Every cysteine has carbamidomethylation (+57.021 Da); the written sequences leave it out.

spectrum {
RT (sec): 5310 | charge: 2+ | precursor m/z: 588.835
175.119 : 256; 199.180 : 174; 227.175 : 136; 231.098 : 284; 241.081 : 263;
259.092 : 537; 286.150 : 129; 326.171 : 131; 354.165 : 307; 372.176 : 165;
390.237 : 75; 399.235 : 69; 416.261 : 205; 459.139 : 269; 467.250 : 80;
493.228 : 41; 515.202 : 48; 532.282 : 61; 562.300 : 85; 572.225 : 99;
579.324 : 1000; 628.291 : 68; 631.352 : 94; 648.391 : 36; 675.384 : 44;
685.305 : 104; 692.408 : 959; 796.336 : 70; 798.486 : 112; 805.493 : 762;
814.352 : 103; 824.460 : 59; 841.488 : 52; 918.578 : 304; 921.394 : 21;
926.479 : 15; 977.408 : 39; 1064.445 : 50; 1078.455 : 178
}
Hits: {"EEILIYLQR": "confident"}
Mods: none
Elemental formula: C54H89N13O16
Calculated monoisotopic mass: 1175.6550 Da
Intensity explained: 78%
Bond coverage: 6 of 8
Organism: Salmo salar
Observed mass: 1175.655 Da
Order not fixed by the main ion series: L7-Q8
Ions assigned: 579.32 is y4 | 692.41 is y5 | 805.49 is y6 | 259.09 is b2 | 354.17 is b3-H2O | 918.58 is y7 | 231.10 is a2 | 241.08 is b2-H2O | 175.12 is y1 | 416.26 is y3 | 199.18 is int(IL-CO) | 372.18 is b3 | 227.18 is int(IL) | 286.15 is y2-NH3 | 562.30 is y4-NH3 | 467.25 is b4-H2O | 390.24 is int(LIY) | 399.24 is y3-NH3 | 675.38 is y5-NH3

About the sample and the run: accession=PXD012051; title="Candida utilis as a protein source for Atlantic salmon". Sample: Salmo salar. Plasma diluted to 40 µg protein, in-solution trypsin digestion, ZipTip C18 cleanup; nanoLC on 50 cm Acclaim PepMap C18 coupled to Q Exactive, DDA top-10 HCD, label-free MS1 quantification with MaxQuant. Sample conditions: material: blood plasma. The protein sample was treated with trypsin for digestion. Spectra from Q Exactive.